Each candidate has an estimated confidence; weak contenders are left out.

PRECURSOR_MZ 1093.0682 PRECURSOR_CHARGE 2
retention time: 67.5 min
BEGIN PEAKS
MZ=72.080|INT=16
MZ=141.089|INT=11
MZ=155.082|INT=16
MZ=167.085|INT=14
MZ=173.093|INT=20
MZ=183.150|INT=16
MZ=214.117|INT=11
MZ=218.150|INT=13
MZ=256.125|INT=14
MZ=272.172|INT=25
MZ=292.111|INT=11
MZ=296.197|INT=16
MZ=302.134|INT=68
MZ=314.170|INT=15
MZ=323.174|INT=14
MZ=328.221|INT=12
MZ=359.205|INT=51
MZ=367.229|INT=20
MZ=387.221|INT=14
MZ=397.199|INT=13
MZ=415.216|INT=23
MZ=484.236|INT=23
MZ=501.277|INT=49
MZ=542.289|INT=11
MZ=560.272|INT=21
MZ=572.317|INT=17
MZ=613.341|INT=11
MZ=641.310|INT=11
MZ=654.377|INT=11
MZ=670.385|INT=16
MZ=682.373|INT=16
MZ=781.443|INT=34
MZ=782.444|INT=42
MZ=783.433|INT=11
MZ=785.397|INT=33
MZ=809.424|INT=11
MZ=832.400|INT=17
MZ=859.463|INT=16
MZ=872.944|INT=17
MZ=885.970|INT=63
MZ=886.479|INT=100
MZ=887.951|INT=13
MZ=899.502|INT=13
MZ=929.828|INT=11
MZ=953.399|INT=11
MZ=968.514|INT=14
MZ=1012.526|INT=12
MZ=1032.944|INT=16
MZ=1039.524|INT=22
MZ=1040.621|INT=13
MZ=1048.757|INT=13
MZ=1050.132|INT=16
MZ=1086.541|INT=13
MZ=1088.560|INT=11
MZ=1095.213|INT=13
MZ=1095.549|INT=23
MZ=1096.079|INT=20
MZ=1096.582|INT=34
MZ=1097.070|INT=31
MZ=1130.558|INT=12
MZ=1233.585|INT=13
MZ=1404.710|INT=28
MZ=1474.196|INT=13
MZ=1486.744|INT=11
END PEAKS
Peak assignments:
272.17,y2+ +PR
359.21,y3+ +S
501.28,y5+ +AA
572.32,y6+ +A
1404.71,y13+
885.97,y17++
173.09,b2+ +TA
302.13,b3+ +E
415.22,b4+ +L
682.37,b7+ +PGL
781.44,b8+ +V
1130.56,b11+ +GEY
1486.74,y14-NH3+
155.08,b2-H2O+
387.22,a4+
654.38,a7+
214.12,int AAA
314.17,int AEL
72.08,V immonium
886.48,y17++ 13C
What it could be:
#1 TAELPGLVGEYEQLLAAASPR - 99%
PTMs: none
Formula: C97H157N25O32
Cleavages seen: 10 of 20
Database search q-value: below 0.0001
Organism: Pseudomonas putida
Order not shown by the fragments: T1-A2, P5-L7, G9-Y11, E12-L15, P20-R21

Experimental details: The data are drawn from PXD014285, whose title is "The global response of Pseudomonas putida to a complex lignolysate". Organism(s): Pseudomonas putida KT2440. Pseudomonas putida KT2440 was grown on a lignin-derived liquor from sorghum biomass (BCD liquor) and on a model aromatic compound to compare global protein responses. Proteomics of cell pellets was compared across culture conditions and growth times. Cleavage enzyme: trypsin. Acquired on 6550 iFunnel Q-TOF LC/MS.